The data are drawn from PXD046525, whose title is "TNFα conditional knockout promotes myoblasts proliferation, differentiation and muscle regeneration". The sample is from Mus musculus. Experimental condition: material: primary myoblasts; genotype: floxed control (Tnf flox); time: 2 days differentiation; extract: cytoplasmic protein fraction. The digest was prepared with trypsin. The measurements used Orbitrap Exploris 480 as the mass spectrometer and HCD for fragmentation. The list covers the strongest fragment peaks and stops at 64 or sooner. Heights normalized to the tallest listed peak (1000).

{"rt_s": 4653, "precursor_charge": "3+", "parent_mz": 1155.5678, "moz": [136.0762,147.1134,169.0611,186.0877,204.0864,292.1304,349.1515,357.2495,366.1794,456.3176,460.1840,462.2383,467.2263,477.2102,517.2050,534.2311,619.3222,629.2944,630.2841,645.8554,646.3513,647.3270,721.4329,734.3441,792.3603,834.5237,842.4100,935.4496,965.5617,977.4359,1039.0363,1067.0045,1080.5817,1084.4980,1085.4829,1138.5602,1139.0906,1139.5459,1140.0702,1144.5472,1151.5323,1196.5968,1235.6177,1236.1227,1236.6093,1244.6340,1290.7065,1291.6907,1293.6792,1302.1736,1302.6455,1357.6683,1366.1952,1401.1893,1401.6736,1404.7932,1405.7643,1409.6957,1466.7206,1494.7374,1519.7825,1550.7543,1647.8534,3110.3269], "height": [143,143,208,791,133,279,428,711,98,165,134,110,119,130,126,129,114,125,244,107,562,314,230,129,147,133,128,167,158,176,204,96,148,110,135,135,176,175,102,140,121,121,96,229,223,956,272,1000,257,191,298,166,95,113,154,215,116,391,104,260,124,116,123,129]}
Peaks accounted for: {"147.1134": "y1", "357.2495": "y3", "456.3176": "y4", "721.4329": "y6", "834.5237": "y7", "965.5617": "y8", "1080.5817": "y9", "1291.6907": "y11", "646.3513": "y11++", "1404.7932": "y12", "1519.7825": "y13", "1647.8534": "y14", "1039.0363": "y18++", "1139.0906": "y20++", "1244.6340": "y22++", "1366.1952": "y24++", "1409.6957": "y25++", "1494.7374": "y27++", "186.0877": "b2", "349.1515": "b3", "477.2102": "b4", "534.2311": "b5", "647.3270": "b6", "734.3441": "b7", "977.4359": "b9", "1235.6177": "y22-H2O++", "1236.1227": "y22-NH3++", "1357.6683": "y24-NH3++", "1401.1893": "y25-NH3++", "169.0611": "b2-NH3", "460.1840": "b4-NH3", "517.2050": "b5-NH3", "629.2944": "b6-H2O", "630.2841": "b6-NH3", "619.3222": "a6", "292.1304": "int QY", "462.2383": "int YQGL", "136.0762": "imm. Y"}
Best candidate: GQYQGLSQDPNSLSNLDQDLPNN(+0.98)MIHQVPIK
How sure: highly likely
Lower-ranked matches: GQYQGLSQDPNSLSNLDQDLPN(+0.98)NMIHQVPIK (less likely)
These differ only in where the modification sits.
Mods: deamidation on N23 | Precursor mass error: +4.0 ppm | Cleavages seen: 20 of 30 | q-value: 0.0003 | Protein's organism: Mus musculus | Observed mass: 3463.682 Da | Order taken from the database: G1-Q2, Q8-D9, P10-N11, S12-L13, S14-D17, P21-N22, H26-Q27, P29-I30